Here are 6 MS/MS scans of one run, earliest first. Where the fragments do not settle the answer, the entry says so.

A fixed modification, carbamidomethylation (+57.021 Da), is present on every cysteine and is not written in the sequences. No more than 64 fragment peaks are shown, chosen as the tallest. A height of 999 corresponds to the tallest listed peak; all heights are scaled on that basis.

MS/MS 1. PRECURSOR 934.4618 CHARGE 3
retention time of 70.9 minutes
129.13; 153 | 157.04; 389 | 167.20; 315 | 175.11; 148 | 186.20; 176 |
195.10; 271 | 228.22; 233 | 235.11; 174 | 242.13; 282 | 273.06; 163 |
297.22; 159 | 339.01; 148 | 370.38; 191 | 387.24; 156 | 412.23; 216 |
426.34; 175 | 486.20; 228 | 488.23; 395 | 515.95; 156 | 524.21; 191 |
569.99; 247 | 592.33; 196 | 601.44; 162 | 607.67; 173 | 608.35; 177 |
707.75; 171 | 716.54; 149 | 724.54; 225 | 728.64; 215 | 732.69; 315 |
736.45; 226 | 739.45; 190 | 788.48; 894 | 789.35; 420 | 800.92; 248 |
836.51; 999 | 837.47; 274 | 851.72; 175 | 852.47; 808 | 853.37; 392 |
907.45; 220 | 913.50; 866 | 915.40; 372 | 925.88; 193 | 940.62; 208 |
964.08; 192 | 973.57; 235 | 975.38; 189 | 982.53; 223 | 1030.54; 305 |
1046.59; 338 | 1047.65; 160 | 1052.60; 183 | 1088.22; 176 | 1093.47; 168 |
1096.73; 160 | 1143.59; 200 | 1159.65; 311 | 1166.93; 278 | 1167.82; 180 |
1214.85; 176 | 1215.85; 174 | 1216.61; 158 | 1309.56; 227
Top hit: ALGM[Oxidation]DEDKLNVSGGAIALGHPFGMTGAR
Conf.: more likely than not, 65%
Not ruled out: ALGMDEDKLNVSGGAIALGHPFGM[Oxidation]TGAR, less likely, 25%
The peaks do not settle the modification site.
Identified fragments, taking the likeliest candidate: {"836.51": "y8", "157.04": "a2 or y1-H2O", "915.40": "b19++", "167.20": "b2-H2O", "1030.54": "y10", "242.13": "b3", "837.47": "y8 13C", "973.57": "y9", "228.22": "y2-H2O", "486.20": "b5-H2O or y15+++", "907.45": "y19++", "728.64": "y15++", "1143.59": "y11", "592.33": "y6", "370.38": "y7++", "739.45": "y7", "1214.85": "y12", "1096.73": "b22-H2O++", "387.24": "y4-NH3", "515.95": "y10++", "175.11": "y1"}

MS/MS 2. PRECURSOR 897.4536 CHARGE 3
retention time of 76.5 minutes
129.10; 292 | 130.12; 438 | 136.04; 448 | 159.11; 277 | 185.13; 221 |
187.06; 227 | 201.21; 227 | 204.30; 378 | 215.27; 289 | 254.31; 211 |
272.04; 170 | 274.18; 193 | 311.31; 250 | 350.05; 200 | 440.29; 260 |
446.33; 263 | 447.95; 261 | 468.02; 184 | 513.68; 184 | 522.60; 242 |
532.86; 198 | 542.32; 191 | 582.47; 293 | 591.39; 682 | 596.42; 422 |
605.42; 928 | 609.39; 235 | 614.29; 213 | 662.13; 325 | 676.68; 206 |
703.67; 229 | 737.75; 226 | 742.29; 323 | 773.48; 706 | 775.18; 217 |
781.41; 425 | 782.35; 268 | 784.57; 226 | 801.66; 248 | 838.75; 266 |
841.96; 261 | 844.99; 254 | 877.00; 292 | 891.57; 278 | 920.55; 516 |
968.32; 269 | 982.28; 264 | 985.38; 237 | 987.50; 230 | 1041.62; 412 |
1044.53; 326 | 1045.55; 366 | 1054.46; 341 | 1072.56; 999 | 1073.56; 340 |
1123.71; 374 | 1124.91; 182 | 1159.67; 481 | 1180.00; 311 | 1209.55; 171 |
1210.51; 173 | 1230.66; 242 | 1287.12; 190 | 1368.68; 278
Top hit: RLGLPEDGFSHISTGGGASLEYLEGK
Conf.: almost certain, 99%
Identified fragments: {"1072.56": "b10", "605.42": "b11++", "920.55": "b19++", "136.04": "imm(Y)", "781.41": "b7", "1041.62": "b21++", "204.30": "y2", "1123.71": "y11", "1073.56": "b10 13C", "662.13": "b12++", "1180.00": "b23++", "129.10": "a1 or y1-H2O", "877.00": "b18++", "891.57": "parent-H2O+++", "1368.68": "y14", "782.35": "b7 13C", "446.33": "y4", "440.29": "b4", "985.38": "b9", "609.39": "y5", "784.57": "b15++", "614.29": "b19+++", "1209.55": "b11"}

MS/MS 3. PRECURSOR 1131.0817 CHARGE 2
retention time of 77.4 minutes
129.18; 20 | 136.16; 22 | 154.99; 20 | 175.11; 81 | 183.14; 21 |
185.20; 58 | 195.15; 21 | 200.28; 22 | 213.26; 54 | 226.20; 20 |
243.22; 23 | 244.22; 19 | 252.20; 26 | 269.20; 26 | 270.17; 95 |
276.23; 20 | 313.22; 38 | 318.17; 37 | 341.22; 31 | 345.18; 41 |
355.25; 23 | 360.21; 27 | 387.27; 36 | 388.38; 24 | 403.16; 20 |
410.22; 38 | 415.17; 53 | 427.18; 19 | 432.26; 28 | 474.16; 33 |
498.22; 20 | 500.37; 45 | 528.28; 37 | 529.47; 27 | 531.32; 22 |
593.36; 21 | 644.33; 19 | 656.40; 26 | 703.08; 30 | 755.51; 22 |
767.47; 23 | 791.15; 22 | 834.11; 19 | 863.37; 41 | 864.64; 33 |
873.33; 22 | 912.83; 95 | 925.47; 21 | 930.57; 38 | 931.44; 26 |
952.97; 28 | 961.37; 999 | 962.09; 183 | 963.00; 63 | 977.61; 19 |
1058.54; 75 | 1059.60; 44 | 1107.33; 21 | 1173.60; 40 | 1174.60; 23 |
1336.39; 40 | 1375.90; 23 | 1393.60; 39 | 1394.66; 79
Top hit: LVGAPPGYIGYDQGGQLTEAVR
Conf.: almost certain, 99%
Identified fragments: {"961.37": "y18++", "912.83": "y17++", "270.17": "b3", "175.11": "y1", "1058.54": "y10", "185.20": "a2", "213.26": "b2", "1059.60": "y10 13C", "345.18": "y3", "1173.60": "y11", "1393.60": "y13", "410.22": "a5", "313.22": "a4", "930.57": "y9", "474.16": "y4", "341.22": "b4", "931.44": "y9 13C", "252.20": "b3-H2O", "1174.60": "y11 13C", "136.16": "imm(Y)", "873.33": "y8", "755.51": "b8", "195.15": "b2-H2O", "925.47": "b10"}

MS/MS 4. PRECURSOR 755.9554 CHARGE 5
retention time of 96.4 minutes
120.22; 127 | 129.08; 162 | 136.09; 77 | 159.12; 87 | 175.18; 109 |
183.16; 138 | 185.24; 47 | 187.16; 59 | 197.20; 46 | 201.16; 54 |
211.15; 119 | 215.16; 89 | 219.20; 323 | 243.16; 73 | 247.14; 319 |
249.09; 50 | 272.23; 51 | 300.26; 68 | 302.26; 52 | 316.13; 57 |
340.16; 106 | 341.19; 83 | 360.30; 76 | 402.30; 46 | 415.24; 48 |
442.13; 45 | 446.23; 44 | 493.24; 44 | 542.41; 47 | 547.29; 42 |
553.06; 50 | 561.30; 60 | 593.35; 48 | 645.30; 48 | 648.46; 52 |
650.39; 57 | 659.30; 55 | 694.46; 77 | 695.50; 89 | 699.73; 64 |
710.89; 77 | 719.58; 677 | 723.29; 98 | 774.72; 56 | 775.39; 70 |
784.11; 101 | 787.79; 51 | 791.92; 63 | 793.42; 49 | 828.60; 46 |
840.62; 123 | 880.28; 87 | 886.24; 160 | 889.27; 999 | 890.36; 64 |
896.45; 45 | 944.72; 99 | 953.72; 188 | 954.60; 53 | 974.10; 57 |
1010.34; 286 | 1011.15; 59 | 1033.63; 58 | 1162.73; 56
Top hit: DGVHEAGGYPLEFGTISVSDGISMGHEGMHFSLVSR
Conf.: highly likely, 90%
Identified fragments: {"886.24": "b9", "120.22": "imm(F)", "175.18": "y1", "723.29": "b8", "136.09": "imm(Y)", "561.30": "y5", "1033.63": "y9", "974.10": "y18++", "1162.73": "y10", "272.23": "b3"}

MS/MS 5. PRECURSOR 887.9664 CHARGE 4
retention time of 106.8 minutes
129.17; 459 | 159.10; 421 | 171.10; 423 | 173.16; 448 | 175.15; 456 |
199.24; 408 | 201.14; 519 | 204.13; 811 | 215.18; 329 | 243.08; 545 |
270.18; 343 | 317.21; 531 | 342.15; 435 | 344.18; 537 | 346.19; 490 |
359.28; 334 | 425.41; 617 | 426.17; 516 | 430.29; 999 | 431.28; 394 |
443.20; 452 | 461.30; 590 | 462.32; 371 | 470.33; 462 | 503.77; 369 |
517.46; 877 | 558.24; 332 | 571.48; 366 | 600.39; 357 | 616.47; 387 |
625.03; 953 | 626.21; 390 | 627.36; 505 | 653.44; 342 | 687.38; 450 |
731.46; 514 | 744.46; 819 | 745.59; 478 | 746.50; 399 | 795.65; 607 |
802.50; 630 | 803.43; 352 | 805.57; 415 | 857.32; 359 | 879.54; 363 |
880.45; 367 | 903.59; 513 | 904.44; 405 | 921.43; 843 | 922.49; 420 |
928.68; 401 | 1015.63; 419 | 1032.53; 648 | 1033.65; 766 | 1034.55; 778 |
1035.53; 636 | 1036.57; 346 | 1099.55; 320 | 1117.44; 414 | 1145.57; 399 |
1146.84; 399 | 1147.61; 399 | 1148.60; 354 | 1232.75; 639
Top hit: KAM[Oxidation]LQDM[Oxidation]AILTGGQVISEEVGLSLETADVSLLGK
Conf.: almost certain, 99%
Identified fragments: {"430.29": "y4", "625.03": "b11++", "517.46": "y5", "921.43": "b8", "204.13": "y2", "1034.55": "b9", "1032.53": "y10", "1232.75": "y12", "1035.53": "b9 13C", "802.50": "y8", "795.65": "b15++", "461.30": "b8++", "317.21": "y3", "731.46": "y7", "903.59": "y9", "129.17": "y1-H2O", "922.49": "b8 13C", "1145.57": "y11", "431.28": "y4 13C", "616.47": "y6", "880.45": "y17++", "803.43": "y8 13C", "653.44": "b12++"}

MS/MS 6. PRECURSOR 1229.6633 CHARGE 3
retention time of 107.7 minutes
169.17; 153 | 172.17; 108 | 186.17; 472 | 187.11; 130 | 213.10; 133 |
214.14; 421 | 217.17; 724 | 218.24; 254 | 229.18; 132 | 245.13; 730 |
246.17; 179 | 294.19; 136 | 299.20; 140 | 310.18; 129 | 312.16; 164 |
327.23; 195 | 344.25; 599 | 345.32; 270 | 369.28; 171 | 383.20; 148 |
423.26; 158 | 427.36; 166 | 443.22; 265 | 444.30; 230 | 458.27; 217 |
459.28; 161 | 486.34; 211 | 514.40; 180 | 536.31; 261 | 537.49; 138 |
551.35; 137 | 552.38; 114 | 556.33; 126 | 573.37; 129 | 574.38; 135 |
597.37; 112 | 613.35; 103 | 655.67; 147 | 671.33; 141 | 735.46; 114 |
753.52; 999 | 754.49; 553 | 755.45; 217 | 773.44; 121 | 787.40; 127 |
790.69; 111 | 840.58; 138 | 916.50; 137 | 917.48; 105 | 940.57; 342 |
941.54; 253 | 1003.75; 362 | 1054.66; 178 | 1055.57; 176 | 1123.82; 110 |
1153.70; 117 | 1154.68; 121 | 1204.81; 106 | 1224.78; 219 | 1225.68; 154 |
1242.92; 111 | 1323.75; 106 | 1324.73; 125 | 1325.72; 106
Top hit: GKLGSEPAVVALIAEGENDAVPFVVAVNPAAQDLGLR
Conf.: highly likely, 90%
Identified fragments: {"186.17": "b2", "940.57": "y9", "443.22": "b5", "941.54": "y9 13C", "1224.78": "y12", "458.27": "y4", "327.23": "y3-H2O", "1054.66": "y10", "1225.68": "y12 13C", "169.17": "b2-NH3", "299.20": "b3", "573.37": "y5", "556.33": "y5-NH3", "1153.70": "y11", "1323.75": "y13"}

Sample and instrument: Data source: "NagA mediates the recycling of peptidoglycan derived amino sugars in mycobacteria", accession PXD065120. Sampled organism(s): Mycolicibacterium smegmatis. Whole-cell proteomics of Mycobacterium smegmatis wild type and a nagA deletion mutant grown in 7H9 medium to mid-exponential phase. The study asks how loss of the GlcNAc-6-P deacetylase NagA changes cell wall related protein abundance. Sample conditions: material: whole cells; medium: Middlebrook 7H9; time: mid-exponential phase (OD600 0.8); genotype: wild type. Proteins were subjected to digestion with trypsin. These spectra were measured on Orbitrap Fusion. Low-resolution MS/MS; allow 0.5 m/z on fragment masses.